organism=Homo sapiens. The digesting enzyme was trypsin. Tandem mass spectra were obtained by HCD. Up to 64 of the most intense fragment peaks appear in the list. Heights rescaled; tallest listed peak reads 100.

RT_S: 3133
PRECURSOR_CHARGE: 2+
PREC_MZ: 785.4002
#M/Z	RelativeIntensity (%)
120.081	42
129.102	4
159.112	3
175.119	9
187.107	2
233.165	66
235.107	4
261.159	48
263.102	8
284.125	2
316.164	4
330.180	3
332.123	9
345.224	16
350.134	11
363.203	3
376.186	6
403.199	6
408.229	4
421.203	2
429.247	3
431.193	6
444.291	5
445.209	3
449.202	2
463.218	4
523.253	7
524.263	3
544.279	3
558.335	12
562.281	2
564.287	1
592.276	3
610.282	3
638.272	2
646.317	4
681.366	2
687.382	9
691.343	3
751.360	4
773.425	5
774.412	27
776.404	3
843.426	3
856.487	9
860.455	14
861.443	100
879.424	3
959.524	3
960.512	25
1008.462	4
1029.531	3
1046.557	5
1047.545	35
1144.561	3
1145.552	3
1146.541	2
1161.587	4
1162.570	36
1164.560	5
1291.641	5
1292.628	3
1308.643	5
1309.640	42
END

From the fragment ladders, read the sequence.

Converting the precursor at m/z 785.4002 (2+) to neutral mass gives 1568.786 Da.

Stepping through the y ions from the C-terminus, beginning from water plus a proton (19.018):
y1 175.119: +156.101 = R
y3 345.224: +170.105 = tentatively A + V, or G + L/I, order unknown
y4 444.291: +99.067 = V
y5 558.335: +114.044 = N
y6 687.382: +129.047 = tentatively E
y7 774.412: +87.030 = S
y8 861.443: +87.031 = S
y9 960.512: +99.069 = V
y10 1047.545: +87.033 = S
y11 1162.570: +115.025 = D
y12 1309.640: +147.070 = F
MH+ exceeds the last y ion by 260.15, corresponding to tentatively F + L/I, order unknown

b series, read from the N-terminus, beginning at a proton (1.007):
b2 261.159: +260.152 = tentatively F + L/I, order unknown
b3 408.229: +147.070 = F
b4 523.253: +115.024 = D
b5 610.282: +87.029 = S

That gives [260.152]FDSVSS[129.047]NV[170.105]R; these steps do not settle the rest.

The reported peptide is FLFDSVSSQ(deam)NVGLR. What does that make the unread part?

Gap 260.152 -> FL (260.152)
Gap 129.047 -> Q(deam) (129.043)
Gap 170.105 -> GL (170.106)
Peptide mass: 1568.783 Da (calculated).

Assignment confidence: 95%
What each peak is: 120.08 is F immonium | 159.11 is int(SV-CO) | 175.12 is y(1) | 187.11 is int(SV) | 233.17 is a(2) | 235.11 is int(FD-CO) | 261.16 is b(2) | 263.10 is int(FD) | 332.12 is int(FDS-H2O) | 345.22 is y(3) | 350.13 is int(FDS) | 376.19 is int(LFD) | 408.23 is b(3) | 444.29 is y(4) | 449.20 is int(FDSV) | 463.22 is int(LFDS) | 523.25 is b(4) | 558.34 is y(5) | 592.28 is b(5)-H2O | 610.28 is b(5) | 646.32 is y(12)-H2O(2+) | 687.38 is y(6) | 691.34 is b(6)-H2O | 774.41 is y(7) | 843.43 is y(8)-H2O | 861.44 is y(8) | 960.51 is y(9) | 1029.53 is y(10)-H2O | 1047.55 is y(10) | 1144.56 is y(11)-H2O | 1145.55 is y(11)-NH3 | 1162.57 is y(11) | 1291.64 is y(12)-H2O | 1309.64 is y(12)